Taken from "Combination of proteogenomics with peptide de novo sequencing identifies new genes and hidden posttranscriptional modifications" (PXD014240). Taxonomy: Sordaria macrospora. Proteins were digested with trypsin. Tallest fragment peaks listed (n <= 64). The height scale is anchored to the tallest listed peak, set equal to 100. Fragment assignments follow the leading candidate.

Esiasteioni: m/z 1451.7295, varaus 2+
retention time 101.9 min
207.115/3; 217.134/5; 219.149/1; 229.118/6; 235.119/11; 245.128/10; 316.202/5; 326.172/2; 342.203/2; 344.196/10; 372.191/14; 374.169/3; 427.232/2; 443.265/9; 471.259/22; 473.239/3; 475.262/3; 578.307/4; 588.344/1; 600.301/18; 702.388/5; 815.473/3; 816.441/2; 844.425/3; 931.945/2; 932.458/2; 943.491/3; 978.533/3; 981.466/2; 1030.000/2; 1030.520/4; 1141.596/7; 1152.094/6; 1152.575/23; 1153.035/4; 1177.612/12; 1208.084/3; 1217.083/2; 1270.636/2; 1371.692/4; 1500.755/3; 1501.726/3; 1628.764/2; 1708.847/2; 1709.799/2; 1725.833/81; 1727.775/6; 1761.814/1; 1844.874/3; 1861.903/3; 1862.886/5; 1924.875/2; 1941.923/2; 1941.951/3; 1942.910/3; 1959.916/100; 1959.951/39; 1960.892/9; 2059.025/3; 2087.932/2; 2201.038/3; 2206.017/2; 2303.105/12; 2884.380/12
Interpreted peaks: 217.13 = internal-PF-CO, 229.12 = internal-VE, 235.12 = internal-PH, 245.13 = internal-PF, 326.17 = internal-VEP, 342.20 = internal-LVE, 344.20 = a3, 372.19 = b3, 374.17 = internal-EPF, 443.27 = a4, 471.26 = b4, 473.24 = internal-VEPF, 475.26 = y4, 578.31 = internal-PFVPH, 588.34 = y5, 600.30 = b5, 702.39 = y6, 815.47 = y7, 844.43 = b7, 931.95 = y15^2+, 943.49 = b8, 978.53 = y8, 1030.00 = y17^2+, 1141.60 = y9, 1152.09 = y19^2+, 1177.61 = b10, 1208.08 = y20-NH3^2+, 1270.64 = y10, 1371.69 = y11, 1500.76 = y12, 1628.76 = y13, 1708.85 = y14-NH3, 1725.83 = y14, 1761.81 = b15, 1844.87 = y15-H2O, 1862.89 = y15, 1924.88 = b16, 1941.95 = y16-H2O, 1942.91 = y16-NH3, 1959.95 = y16, 2059.03 = y17, 2201.04 = b18, 2303.11 = y19
Interpretation: [Gln->pyro-Glu]-QFLVEPFVPHPQETEYYININSVR, probability 99%
Modified residues: cyclisation to pyroglutamate on the N-terminus | Molecular formula: C136H196N32O39 | Theoretical neutral mass: 2901.4337 Da | Precursor mass error: +3.7 ppm | Matched intensity: 64% | Cleavages seen: 17 of 23 | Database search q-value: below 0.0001 | Source protein: ATP citrate synthase (acl2, A0A8S8ZNP2) | Protein positions: 123-146 | Organism: Sordaria macrospora | Residues the ladder does not order: Q1-L3, P6-F7, N21-R24